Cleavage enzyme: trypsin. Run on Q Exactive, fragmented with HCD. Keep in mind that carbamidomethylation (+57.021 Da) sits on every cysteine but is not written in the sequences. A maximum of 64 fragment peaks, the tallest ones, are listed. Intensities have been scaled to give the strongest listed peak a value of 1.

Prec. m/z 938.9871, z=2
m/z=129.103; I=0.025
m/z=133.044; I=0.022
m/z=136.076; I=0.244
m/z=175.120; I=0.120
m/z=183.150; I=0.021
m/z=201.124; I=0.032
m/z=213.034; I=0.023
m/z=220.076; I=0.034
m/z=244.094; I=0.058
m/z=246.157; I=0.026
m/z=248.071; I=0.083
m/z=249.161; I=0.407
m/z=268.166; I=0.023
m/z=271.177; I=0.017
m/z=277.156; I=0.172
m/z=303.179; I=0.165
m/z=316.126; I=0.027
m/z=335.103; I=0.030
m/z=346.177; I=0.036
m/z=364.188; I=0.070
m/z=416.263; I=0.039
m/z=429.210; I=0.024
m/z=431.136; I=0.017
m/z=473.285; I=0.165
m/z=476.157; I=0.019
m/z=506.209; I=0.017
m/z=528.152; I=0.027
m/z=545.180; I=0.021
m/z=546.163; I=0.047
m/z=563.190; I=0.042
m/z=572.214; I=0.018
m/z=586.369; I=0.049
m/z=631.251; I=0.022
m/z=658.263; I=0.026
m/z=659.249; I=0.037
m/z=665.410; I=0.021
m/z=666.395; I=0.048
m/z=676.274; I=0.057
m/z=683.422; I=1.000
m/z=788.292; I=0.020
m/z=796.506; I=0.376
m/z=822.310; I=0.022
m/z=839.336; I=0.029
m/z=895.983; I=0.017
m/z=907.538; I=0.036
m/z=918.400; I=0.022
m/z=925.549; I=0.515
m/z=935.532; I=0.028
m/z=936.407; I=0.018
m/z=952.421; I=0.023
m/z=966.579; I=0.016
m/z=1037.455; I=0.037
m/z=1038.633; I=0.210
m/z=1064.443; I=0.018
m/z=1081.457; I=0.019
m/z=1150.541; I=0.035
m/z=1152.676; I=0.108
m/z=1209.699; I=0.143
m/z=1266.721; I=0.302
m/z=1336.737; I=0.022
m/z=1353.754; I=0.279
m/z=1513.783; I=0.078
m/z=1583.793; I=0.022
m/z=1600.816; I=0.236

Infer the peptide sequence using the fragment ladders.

From precursor m/z 938.9871 and charge 2+, the neutral mass comes to 1875.960 Da.

The y series goes from the C-terminus, and its starting value is water plus a proton (19.018):
y1 175.120: +156.102 = R
y2 246.157: +71.037 = A
y3 303.179: +57.022 = G
y4 416.263: +113.084 = L/I
y5 473.285: +57.022 = G
y6 586.369: +113.084 = L/I
y7 683.422: +97.053 = P
y8 796.506: +113.084 = L/I
y9 925.549: +129.043 = E
y10 1038.633: +113.084 = L/I
y11 1152.676: +114.043 = N
y12 1209.699: +57.023 = G
y13 1266.721: +57.022 = G
y14 1353.754: +87.033 = S
y15 1513.783: +160.029 = C(+57.02)
y16 1600.816: +87.033 = S
What is left from the last y ion to MH+: 276.15 = a mass that would fit L/I + Y

Stepping through the b ions from the N-terminus, beginning from a proton (1.007):
b2 277.156: +276.149 = a mass that would fit L/I + Y
b3 364.188: +87.032 = S
b? 839.336: +475.148 = residues not identified by this step
b? 952.421: +113.085 = L/I
b? 1081.457: +129.036 = E

That gives [276.149 Da]SCSGGNLELPLGLGAR; these steps do not settle the rest. Leu and Ile weigh the same, so both are written L.

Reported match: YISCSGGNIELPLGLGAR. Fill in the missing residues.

YI weighs 276.147, for the gap of 276.149.
Its calculated mass is 1875.951 Da, and the precursor gives 1875.960.

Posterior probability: 99%
Annotation: 133.044 [imm. C(cam)]; 136.076 [imm. Y]; 175.120 [y1]; 201.124 [int. IS]; 220.076 [int. SC-CO]; 246.157 [y2]; 248.071 [int. SC]; 249.161 [a2]; 268.166 [int. PLG]; 277.156 [b2]; 303.179 [y3]; 316.126 [int. SGGN]; 335.103 [int. SCS]; 346.177 [b3-H2O]; 364.188 [b3]; 416.263 [y4]; 473.285 [y5]; 506.209 [b4-H2O]; 586.369 [y6]; 666.395 [y7-NH3]; 683.422 [y7]; 796.506 [y8]; 822.310 [b8-NH3]; 839.336 [b8]; 907.538 [y9-H2O]; 925.549 [y9]; 952.421 [b9]; 1038.633 [y10]; 1064.443 [b10-NH3]; 1081.457 [b10]; 1152.676 [y11]; 1209.699 [y12]; 1266.721 [y13]; 1336.737 [y14-NH3]; 1353.754 [y14]; 1513.783 [y15]; 1583.793 [y16-NH3]; 1600.816 [y16]